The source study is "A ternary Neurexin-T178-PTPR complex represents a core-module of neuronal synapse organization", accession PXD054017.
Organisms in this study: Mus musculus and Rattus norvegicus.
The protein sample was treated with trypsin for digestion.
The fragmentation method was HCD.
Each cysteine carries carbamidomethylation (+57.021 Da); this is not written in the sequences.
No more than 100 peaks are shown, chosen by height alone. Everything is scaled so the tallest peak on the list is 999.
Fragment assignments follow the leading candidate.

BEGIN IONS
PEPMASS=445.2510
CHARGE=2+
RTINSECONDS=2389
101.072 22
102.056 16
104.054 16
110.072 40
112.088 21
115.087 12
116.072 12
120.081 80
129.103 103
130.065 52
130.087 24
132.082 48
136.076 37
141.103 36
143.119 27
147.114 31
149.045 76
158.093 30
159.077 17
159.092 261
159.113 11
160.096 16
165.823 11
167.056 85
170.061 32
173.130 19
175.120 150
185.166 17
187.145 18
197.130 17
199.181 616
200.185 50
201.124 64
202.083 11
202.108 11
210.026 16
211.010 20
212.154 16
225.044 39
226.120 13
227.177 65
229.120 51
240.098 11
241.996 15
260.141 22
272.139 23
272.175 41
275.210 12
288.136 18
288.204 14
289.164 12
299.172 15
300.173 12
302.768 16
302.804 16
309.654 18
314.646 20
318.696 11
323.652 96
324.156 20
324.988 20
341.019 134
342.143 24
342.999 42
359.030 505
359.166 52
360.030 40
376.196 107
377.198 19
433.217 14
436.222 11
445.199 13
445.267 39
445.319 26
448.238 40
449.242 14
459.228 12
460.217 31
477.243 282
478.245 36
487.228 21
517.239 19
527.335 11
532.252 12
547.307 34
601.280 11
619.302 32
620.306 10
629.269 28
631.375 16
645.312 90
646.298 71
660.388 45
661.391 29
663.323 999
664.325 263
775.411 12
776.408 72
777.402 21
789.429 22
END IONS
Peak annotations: y1 +R (175.12); y2 +N (289.16); y3 +S (376.20); y4 +T (477.24); y5 +W (663.32); y6 +I (776.41); b2 +LI (227.18); y1-NH3 (158.09); y2-NH3 (272.14); y3-NH3 (359.17); y4-H2O (459.23); y4-NH3 (460.22); y5-H2O (645.31); y5-NH3 (646.30); y5-NH3^2 (323.65); a2 (199.18); int. SN (202.08); int. WT-CO (260.14); int. IW-CO (272.18); int. WT (288.14); int. IW (300.17); imm(R-NH3) (112.09); imm(W) (159.09); imm(W) iso1 (160.10); a2 iso1 (200.19); y5-NH3^2 iso1 (324.16); y3 iso1 (377.20); y4 iso1 (478.25); y5 iso1 (664.33)
Sequence: LIWTSNR, probability 99%
Monoisotopic mass: 888.4818 Da
Error: +6.4 ppm
Intensity explained: 58%
Bond coverage: 6 of 6
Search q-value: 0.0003
Precursor neutral mass: 888.487 Da